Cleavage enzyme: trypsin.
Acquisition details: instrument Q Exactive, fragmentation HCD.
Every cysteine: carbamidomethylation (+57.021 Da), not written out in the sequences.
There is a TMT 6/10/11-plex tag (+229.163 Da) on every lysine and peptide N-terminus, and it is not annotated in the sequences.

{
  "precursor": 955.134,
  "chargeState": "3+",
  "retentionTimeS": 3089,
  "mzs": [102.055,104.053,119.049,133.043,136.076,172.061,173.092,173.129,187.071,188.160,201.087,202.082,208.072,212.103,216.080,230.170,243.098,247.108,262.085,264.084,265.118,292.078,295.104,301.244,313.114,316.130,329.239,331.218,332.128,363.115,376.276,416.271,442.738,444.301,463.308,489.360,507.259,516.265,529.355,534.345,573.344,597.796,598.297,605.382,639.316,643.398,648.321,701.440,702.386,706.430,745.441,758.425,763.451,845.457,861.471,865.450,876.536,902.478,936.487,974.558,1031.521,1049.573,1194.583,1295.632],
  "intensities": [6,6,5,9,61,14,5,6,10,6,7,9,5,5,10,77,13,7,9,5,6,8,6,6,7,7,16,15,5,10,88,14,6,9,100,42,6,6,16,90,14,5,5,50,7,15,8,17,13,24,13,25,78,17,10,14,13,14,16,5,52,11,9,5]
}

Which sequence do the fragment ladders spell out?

The neutral mass is 2862.380 Da for the 3+ precursor at m/z 955.134.

The y series goes from the C-terminus, and its starting value is water plus a proton (19.018):
y1 376.276: +357.258 = K(+229.16)
y2 463.308: +87.032 = S
y3 534.345: +71.037 = A
y4 605.382: +71.037 = A
y5 706.430: +101.048 = T
y6 763.451: +57.021 = G
y7 876.536: +113.085 = L/I
Delta mass, final y ion to intact peptide (MH+): 1986.85 = residues not identified by this step

b fragments, read from the N-terminus, starting with one proton (1.007):
b1 329.239: +328.232 = V with the terminal +229.16
b2 416.271: +87.032 = S
b3 529.355: +113.084 = L/I
b4 643.398: +114.043 = N
b5 758.425: +115.027 = D
b6 845.457: +87.032 = S
b7 902.478: +57.021 = G
b8 1031.521: +129.043 = E
b9 1194.583: +163.062 = Y
b10 1295.632: +101.049 = T

Joining the ladders at b 1295.632 and y 876.536: 692.23 = residues not identified by this step

So far the sequence reads VSLNDSGEYT(692.23 Da)LGTAASK, with masses in place of the unread parts. Mass does not tell L from I, so L stands for either.

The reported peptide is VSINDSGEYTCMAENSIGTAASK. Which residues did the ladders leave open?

C(+57.02)MAENS accounts for the 692.23 gap (calc. 692.226).
Its calculated mass is 2862.378 Da, and the precursor gives 2862.380.

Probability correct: 99%
Peak identities:
  463.31 y2
  534.35 y3
  376.28 y1
  763.45 y6
  230.17 whole tag
  136.08 imm(Y)
  1031.52 b8
  605.38 y4
  758.43 b5
  706.43 y5
  845.46 b6
  329.24 b1
  529.36 b3
  643.40 b4
  416.27 b2
  902.48 b7
  876.54 y7
  745.44 y6-H2O
  363.12 int. CMA
  187.07 int. GE
  133.04 imm(C(cam))
  202.08 int. NS
  1194.58 b9
  262.09 int. TC
  292.08 int. CM
  201.09 int. AE
  247.11 int. YT-H2O
  301.24 a1
  102.06 imm(E)
  265.12 int. YT
  104.05 imm(M)
  1295.63 b10
  264.08 int. CM-CO
  173.09 int. TA
  332.13 int. MAE
Likely interfering peptide: TIEEYAICPDLK/2 at m/z 955.52, with b2 444.30, y2 489.36, b3 573.34, y4 701.44, b4 702.39, y5 861.47, b5 865.45, b6 936.49, y6 974.56, b7 1049.57